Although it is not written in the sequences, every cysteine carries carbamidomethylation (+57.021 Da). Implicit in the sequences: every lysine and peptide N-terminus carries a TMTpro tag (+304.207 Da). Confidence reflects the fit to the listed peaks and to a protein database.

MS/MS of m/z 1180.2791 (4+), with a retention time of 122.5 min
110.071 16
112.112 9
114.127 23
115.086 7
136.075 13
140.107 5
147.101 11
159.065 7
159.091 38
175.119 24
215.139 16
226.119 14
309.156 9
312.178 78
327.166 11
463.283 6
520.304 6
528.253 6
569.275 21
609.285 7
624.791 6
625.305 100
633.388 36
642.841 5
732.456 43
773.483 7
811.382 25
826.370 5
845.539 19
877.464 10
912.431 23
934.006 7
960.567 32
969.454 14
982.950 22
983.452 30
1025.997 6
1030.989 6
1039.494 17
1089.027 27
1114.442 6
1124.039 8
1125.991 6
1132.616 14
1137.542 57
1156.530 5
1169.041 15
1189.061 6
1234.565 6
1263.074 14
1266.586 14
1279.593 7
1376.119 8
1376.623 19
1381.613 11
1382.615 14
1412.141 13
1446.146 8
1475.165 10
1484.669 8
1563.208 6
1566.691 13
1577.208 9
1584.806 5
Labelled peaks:
imm H	110.071
imm Y	136.075
imm W	159.091
y1	175.119
internal-PQ	226.119
internal-PQT-H2O	309.156
y2	312.178
internal-PQT	327.166
b2	463.283
b3	520.304
y4	528.253
y9++	569.275
y10-H2O++	624.791
y5	625.305
b4	633.388
b5	732.456
y6	811.382
b6	845.539
y7	912.431
b7	960.567
b15++	982.950
b15++ iso1	983.452
b16++	1039.494
b17++	1089.027
y20++	1125.991
b9	1132.616
y9	1137.542
b18++	1169.041
b19++	1234.565
b20++	1263.074
y10	1266.586
b22++	1376.119
b22++ iso1	1376.623
y11	1381.613
y11 iso1	1382.615
y25++	1446.146
y13	1566.691
b13	1584.806
Assignment: GTGLVLDGDTSYTY[Phospho]HLVCMGPEASGWGQDEPQTWPTDHR (moderate); alternatively GTGLVLDGDTSY[Phospho]TYHLVCMGPEASGWGQDEPQTWPTDHR (very low)
The fragments leave the site open.
Taxon: Homo sapiens
Observed mass: 4717.087 Da

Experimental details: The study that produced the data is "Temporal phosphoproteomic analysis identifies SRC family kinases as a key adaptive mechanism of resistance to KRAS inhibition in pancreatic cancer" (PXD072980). The sample material stems from Homo sapiens. Sample conditions: strain: Panc 04.03; material: pancreatic cancer cells. Digestion protease: trypsin. Instrument: Orbitrap Exploris 480 (fragmentation by HCD).